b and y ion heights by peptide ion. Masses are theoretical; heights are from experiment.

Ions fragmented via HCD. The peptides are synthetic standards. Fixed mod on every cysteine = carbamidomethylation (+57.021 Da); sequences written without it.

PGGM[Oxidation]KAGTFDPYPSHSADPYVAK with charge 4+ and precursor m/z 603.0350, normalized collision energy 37
147.11 : 39 = y1;
155.08 : 17 = b2;
212.10 : 11 = b3;
218.15 : 56 = y2;
244.12 : 2 = b5^2+;
279.64 : 3 = b6^2+;
317.22 : 26 = y3;
358.67 : 3 = b8^2+;
359.14 : 11 = b4;
432.21 : 7 = b9^2+;
477.90 : 2 = y13^3+;
480.28 : 4 = y4;
487.23 : 10 = b5;
489.72 : 38 = b10^2+;
494.25 : 18 = y9^2+;
516.24 : 2 = y14^3+;
520.57 : 2 = b15^3+;
537.76 : 7 = y10^2+;
538.25 : 12 = b11^2+;
558.27 : 6 = b6;
577.33 : 100 = y5;
586.29 : 37 = y11^2+;
611.60 : 11 = b18^3+;
615.29 : 5 = b7;
619.78 : 6 = b12^2+;
667.82 : 7 = y12^2+;
692.36 : 6 = y6;
716.34 : 16 = b8;
752.35 : 3 = y21^3+;
763.40 : 12 = y7;
771.36 : 2 = y22^3+;
850.43 : 30 = y8;
859.39 : 5 = b17^2+;
916.90 : 14 = b18^2+;
926.43 : 5 = y17^2+;
965.43 : 2 = b19^2+;
978.43 : 15 = b10;
987.49 : 9 = y9;
1074.52 : 8 = y10;
1171.57 : 23 = y11;
1238.55 : 3 = b12

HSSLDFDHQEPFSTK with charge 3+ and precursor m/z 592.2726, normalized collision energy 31
147.11 : 42 = y1;
225.10 : 65 = b2;
248.16 : 38 = y2;
312.13 : 4 = b3;
335.19 : 34 = y3;
425.21 : 5 = b4;
470.20 : 30 = b8^2+;
482.26 : 6 = y4;
487.24 : 53 = y8^2+;
534.23 : 35 = b9^2+;
540.24 : 40 = b5;
544.75 : 7 = y9^2+;
579.31 : 80 = y5;
598.75 : 72 = b10^2+;
618.29 : 39 = y10^2+;
647.28 : 21 = b11^2+;
675.80 : 13 = y11^2+;
687.31 : 9 = b6;
708.36 : 35 = y6;
720.81 : 19 = b12^2+;
732.34 : 15 = y12^2+;
764.33 : 7 = b13^2+;
775.86 : 45 = y13^2+;
802.34 : 63 = b7;
814.85 : 2 = b14^2+;
819.38 : 100 = y14^2+;
836.41 : 35 = y7;
939.40 : 10 = b8;
973.47 : 16 = y8;
1067.45 : 4 = b9;
1088.50 : 10 = y9;
1196.50 : 14 = b10;
1235.57 : 2 = y10;
1350.60 : 5 = y11

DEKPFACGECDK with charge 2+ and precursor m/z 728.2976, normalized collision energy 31
147.11 : 4 = y1;
245.08 : 3 = b2;
262.14 : 3 = y2;
373.17 : 2 = b3;
422.17 : 7 = y3;
470.22 : 2 = b4;
542.22 : 16 = y9^2+;
551.21 : 2 = y4;
606.26 : 21 = y10^2+;
608.23 : 9 = y5;
617.29 : 2 = b5;
670.78 : 7 = y11^2+;
688.33 : 2 = b6;
768.27 : 14 = y6;
839.30 : 16 = y7;
986.37 : 11 = y8;
1083.42 : 100 = y9;
1211.52 : 2 = y10;
1309.48 : 2 = b11

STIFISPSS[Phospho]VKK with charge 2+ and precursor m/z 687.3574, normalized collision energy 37
147.11 : 100 = y1;
189.09 : 80 = b2;
275.21 : 43 = y2;
302.17 : 83 = b3;
449.24 : 39 = b4;
593.32 : 90 = y10^2+;
725.36 : 21 = y6;
746.41 : 26 = b7;
812.39 : 38 = y7;
925.48 : 23 = y8

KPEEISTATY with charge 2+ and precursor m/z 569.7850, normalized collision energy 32
182.08 : 100 = y1;
226.15 : 8 = b2;
283.13 : 81 = y2;
354.17 : 2 = y3;
355.20 : 4 = b3;
479.25 : 7 = b9^2+;
484.24 : 12 = b4;
597.32 : 21 = b5;
684.36 : 14 = b6;
785.40 : 30 = b7;
856.44 : 72 = b8;
957.49 : 27 = b9

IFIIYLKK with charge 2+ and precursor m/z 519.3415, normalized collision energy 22
147.11 : 8 = y1;
261.16 : 67 = b2;
275.21 : 2 = y2;
374.24 : 15 = b3;
388.29 : 3 = y3;
389.27 : 12 = y6^2+;
462.80 : 20 = y7^2+;
487.33 : 4 = b4;
551.36 : 18 = y4;
650.39 : 5 = b5;
664.44 : 37 = y5;
763.48 : 4 = b6;
777.52 : 100 = y6;
891.57 : 2 = b7;
924.59 : 24 = y7

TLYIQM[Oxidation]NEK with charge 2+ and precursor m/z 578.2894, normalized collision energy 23
147.11 : 2 = y1;
215.14 : 57 = b2;
378.20 : 28 = b3;
389.69 : 2 = y6^2+;
390.20 : 3 = y3;
471.22 : 57 = y7^2+;
491.29 : 5 = b4;
527.77 : 6 = y8^2+;
537.23 : 11 = y4;
665.29 : 43 = y5;
778.38 : 44 = y6;
941.44 : 100 = y7

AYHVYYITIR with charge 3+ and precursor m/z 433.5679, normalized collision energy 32
175.12 : 25 = y1;
195.13 : 2 = y3^2+;
288.20 : 14 = y2;
372.17 : 37 = b3;
389.25 : 100 = y3;
471.24 : 28 = b4;
502.33 : 31 = y4;
634.30 : 24 = b5;
665.40 : 7 = y5;
797.36 : 10 = b6;
828.46 : 2 = y6;
927.53 : 2 = y7